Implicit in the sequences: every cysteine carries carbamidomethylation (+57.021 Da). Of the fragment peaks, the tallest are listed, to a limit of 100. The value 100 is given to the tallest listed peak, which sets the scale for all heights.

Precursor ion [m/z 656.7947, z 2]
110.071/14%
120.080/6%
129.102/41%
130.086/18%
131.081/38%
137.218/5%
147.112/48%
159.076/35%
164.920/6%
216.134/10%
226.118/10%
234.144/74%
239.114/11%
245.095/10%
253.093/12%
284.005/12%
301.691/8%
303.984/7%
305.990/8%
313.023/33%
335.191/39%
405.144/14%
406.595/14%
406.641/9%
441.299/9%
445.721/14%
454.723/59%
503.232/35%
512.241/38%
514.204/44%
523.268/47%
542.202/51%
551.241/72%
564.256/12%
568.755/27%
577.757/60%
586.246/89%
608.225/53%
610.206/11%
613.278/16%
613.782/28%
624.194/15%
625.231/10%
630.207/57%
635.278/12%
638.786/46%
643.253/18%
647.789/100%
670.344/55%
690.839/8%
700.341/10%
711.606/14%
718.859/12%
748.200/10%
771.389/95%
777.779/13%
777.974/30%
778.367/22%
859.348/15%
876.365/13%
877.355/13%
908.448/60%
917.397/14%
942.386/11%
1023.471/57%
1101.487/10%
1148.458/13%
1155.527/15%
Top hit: SAMDHTFSTTSK [99%]
Elemental formula: C54H85N15O21S; Precursor mass error: -1.3 ppm; Share of listed intensity explained: 63%; From protein: Reticulon-1 (RTN1, Q16799); Species: Homo sapiens; Measured neutral mass: 1311.575 Da
Matched peaks:
| m/z | ion |
|---|---|
| 647.789 | prec-H2O^2 |
| 771.389 | y7 |
| 234.144 | y2 |
| 908.448 | y8 |
| 577.757 | y10^2 |
| 454.723 | y8^2 |
| 1023.471 | y9 |
| 670.344 | y6 |
| 542.202 | b5 |
| 147.112 | y1 |
| 523.268 | y5 |
| 514.204 | a5 |
| 129.102 | y1-H2O |
| 335.191 | y3 |
| 512.241 | y9^2 |
| 131.081 | a2 |
| 159.076 | b2 |
| 503.232 | y9-H2O^2 |
| 568.755 | y10-H2O^2 |
| 643.253 | b6 |
| 130.086 | y1-NH3 |
| 613.278 | y11^2 |
| 859.348 | b8-H2O |
| 110.071 | immonium H |
| 405.144 | b4 |
| 445.721 | y8-H2O^2 |
| 1148.458 | b11-H2O |
| 877.355 | b8 |
| 253.093 | internal DH |
| 239.114 | internal HT |
| 216.134 | y2-H2O |
| 625.231 | b6-H2O |
| 120.080 | immonium F |

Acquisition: Species of origin: Homo sapiens. Fragmentation by HCD.